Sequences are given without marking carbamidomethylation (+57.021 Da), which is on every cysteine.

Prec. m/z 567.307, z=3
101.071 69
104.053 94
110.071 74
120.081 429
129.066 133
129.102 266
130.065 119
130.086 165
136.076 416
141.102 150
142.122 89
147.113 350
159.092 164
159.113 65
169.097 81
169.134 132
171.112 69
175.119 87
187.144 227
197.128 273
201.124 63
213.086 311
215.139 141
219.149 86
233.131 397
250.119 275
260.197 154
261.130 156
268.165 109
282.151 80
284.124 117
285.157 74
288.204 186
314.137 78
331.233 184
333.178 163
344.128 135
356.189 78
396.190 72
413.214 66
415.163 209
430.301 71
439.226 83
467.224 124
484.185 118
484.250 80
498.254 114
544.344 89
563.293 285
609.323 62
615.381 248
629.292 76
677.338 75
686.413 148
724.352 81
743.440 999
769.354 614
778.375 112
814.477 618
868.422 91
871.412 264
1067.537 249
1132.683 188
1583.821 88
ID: ITAPDMASVAGAANVAIK (99%)
Chemical formula: C73H126N20O24S
Explained intensity: 56%
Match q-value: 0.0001
Observed mass: 1698.899 Da
Peak labels: 101.071: AG-CO internal; 104.053: immonium M; 129.066: AG internal; 129.102: y1-H2O+; 130.086: y1-NH3+; 141.102: AP-CO internal; 147.113: y1+; 169.097: AP internal; 171.112: VA internal; 187.144: a2+; 197.128: b2-H2O+; 213.086: PD internal; 215.139: b2+; 260.197: y2+; 268.165: b3-H2O+; 284.124: APD internal; 285.157: ANV internal; 331.233: y3+; 344.128: PDM internal; 415.163: APDM internal; 430.301: y4+; 498.254: b5+; 544.344: y5+; 615.381: y6+; 629.292: b6+; 686.413: y7+; 743.440: y8+; 769.354: b8-H2O+; 814.477: y9+; 868.422: b9-H2O+

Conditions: Material from Danio rerio was analysed. Sample details: material: larval heads. Protease for the digest: trypsin. The data come from Q Exactive. The peak lists were processed by MaxQuant, which moves fragments of known charge to their 1+ m/z.